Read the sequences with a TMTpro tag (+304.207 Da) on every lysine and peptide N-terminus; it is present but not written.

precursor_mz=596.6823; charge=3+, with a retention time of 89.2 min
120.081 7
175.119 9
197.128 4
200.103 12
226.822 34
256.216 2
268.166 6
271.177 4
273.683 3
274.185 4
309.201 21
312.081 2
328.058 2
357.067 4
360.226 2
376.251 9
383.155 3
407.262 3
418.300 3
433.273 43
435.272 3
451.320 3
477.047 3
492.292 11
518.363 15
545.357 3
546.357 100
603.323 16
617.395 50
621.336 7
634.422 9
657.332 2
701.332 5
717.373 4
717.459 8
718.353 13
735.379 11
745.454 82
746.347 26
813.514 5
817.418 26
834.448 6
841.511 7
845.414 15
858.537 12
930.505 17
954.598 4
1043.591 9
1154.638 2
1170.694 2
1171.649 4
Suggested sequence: no reliable match

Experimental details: Digestion enzyme: trypsin. Mass spectrometer: Orbitrap Fusion Lumos.